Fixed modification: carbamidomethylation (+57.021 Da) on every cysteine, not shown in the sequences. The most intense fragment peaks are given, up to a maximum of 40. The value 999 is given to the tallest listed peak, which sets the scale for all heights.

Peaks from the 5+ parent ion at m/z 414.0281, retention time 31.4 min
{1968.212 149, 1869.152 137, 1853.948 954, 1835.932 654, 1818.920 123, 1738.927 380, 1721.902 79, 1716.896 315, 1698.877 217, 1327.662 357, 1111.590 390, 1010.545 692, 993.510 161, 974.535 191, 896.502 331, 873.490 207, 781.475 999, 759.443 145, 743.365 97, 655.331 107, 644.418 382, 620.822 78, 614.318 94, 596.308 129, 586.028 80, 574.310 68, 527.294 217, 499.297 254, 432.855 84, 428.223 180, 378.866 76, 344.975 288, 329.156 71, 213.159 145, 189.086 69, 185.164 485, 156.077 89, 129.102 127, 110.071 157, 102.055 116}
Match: IVDGRVVSETNDTRVLRH, very high
PTMs: none
Calculated monoisotopic mass: 2065.1028 Da
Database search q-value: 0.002
Protein's organism: Mus musculus
Stretches of unproven order: I1-V2, G4-V7, T13-R17
Fragment matches: 102.055 imm. E, 110.071 imm. H, 156.077 y(1), 185.164 a(2), 213.159 b(2), 329.156 int(DGR), 428.223 int(VDGR), 620.822 y(10)^2+, 655.331 y(11)-H2O^2+, 781.475 y(6), 896.502 y(7), 993.510 y(8)-NH3, 1010.545 y(8), 1111.590 y(9), 1327.662 y(11), 1721.902 y(15)-NH3, 1738.927 y(15), 1835.932 y(16)-H2O, 1853.948 y(16)

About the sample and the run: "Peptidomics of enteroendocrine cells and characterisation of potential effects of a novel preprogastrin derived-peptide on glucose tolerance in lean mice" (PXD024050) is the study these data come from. The material is from Mus musculus. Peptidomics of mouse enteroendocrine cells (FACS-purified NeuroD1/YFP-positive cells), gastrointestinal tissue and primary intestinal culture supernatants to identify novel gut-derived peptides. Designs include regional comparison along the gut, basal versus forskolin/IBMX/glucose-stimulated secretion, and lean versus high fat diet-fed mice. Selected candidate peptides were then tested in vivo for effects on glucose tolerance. The samples were not digested with a protease. Tandem mass spectra were obtained on Q Exactive.